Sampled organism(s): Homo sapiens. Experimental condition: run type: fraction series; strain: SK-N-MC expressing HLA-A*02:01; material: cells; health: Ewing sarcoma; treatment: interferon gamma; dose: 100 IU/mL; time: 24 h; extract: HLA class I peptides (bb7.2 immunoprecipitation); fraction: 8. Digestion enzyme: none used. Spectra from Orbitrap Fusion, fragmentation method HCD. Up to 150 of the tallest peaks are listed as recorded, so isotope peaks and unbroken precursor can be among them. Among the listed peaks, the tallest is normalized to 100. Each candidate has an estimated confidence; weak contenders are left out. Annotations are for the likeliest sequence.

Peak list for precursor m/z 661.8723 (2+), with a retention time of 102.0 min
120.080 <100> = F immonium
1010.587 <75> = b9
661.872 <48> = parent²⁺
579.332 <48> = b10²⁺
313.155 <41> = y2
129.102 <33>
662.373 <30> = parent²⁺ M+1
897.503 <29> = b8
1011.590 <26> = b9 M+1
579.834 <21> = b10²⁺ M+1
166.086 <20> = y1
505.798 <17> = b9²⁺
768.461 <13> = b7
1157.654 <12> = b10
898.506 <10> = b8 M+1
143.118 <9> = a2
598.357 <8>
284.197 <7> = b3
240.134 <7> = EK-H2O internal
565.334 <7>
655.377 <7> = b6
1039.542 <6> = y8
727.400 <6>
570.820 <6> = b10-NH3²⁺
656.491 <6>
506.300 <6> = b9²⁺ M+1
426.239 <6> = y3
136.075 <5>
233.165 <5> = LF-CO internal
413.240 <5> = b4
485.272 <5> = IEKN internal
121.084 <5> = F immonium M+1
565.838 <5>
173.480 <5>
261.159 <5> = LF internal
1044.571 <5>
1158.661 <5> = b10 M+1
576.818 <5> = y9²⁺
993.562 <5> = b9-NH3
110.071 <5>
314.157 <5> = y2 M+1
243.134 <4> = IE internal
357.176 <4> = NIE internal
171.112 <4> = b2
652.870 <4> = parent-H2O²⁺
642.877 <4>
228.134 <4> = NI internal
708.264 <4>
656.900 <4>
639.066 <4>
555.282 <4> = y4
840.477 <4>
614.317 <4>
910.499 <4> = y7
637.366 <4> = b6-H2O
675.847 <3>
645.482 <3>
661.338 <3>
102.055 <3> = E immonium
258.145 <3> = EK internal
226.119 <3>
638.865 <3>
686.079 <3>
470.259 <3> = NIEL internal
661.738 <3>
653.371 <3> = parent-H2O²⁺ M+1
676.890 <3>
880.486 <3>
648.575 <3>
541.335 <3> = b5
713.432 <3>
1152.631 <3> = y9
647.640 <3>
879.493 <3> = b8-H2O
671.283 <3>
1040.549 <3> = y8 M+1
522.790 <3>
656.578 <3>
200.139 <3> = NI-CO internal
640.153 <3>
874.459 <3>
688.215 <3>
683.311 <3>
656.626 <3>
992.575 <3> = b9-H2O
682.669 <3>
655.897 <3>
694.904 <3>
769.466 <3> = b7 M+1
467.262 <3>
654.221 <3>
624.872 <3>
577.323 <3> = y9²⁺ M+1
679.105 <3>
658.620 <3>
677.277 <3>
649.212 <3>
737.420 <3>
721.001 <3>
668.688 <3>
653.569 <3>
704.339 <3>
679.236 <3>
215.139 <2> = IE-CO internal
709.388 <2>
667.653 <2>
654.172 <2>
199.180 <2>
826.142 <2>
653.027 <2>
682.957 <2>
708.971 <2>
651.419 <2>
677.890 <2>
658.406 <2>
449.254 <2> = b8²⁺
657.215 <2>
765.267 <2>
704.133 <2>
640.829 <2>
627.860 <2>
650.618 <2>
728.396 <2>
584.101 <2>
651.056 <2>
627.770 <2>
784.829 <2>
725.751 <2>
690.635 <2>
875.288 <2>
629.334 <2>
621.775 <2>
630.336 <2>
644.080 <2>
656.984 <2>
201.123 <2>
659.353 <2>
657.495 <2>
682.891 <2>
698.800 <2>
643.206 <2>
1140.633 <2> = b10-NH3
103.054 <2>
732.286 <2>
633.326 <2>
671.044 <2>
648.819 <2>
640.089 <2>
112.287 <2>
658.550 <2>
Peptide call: GLIEKNIELFF (0.99)
Chemical formula: C64H99N13O17; Calculated monoisotopic mass: 1321.7282 Da; Matched intensity: 68%; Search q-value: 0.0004; Source protein: DNA (cytosine-5)-methyltransferase 1 (DNMT1, P26358); Observed mass: 1321.730 Da; Order taken from the database: G1-L2